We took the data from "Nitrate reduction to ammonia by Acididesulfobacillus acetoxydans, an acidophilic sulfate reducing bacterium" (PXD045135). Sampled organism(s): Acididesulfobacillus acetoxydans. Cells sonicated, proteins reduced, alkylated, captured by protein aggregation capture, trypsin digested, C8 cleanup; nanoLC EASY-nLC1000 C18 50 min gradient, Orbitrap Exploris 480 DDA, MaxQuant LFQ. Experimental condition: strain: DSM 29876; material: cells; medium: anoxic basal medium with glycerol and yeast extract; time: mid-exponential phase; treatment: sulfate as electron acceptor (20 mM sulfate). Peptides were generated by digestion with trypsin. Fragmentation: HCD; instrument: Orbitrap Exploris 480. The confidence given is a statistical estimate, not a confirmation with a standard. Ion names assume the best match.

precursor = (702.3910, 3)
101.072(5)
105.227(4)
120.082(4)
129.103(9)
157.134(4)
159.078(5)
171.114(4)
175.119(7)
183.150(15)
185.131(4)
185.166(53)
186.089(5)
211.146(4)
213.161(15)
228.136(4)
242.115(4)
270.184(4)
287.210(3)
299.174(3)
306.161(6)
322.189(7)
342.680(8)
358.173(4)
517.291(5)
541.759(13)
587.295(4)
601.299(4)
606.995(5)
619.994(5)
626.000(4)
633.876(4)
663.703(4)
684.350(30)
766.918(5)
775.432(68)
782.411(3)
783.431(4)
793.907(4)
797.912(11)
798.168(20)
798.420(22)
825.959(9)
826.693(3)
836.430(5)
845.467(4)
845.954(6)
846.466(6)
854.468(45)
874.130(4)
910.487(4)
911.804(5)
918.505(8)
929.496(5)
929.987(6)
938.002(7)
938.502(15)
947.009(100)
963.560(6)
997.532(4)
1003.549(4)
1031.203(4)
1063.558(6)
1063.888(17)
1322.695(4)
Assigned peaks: y1 +R at 175.119; y2 +F at 322.189; y10^2 at 633.876; y13^2 +PGE at 775.432; y14^2 +T at 825.959; y15^2 +G at 854.468; y16^2 +Q at 918.505; y17^2 +G at 947.009; y18^2 +I at 1003.549; b2 +VI at 213.161; b3 +G at 270.184; y13-NH3^2 at 766.918; y15-H2O^2 at 845.467; y15-NH3^2 at 845.954; y17-H2O^2 at 938.002; y17-NH3^2 at 938.502; a2 at 185.166; int(GT) at 159.078; int(IG) at 171.114; int(GQ) at 186.089; int(IGQ) at 299.174; immonium Q at 101.072; immonium F at 120.082
ID: VIGQGTPGETFKGLLREFR (secure)
PTMs: none | Molecular formula: C95H153N27O27 | Matched intensity: 58% | Bonds covered: 9 of 18 | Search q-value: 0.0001 | Source protein: Branched-chain-amino-acid aminotransferase (ilvE, A0A8S0WG78) | Protein's organism: Acididesulfobacillus acetoxydans | Order not fixed by the main ion series: P7-E9, T10-E17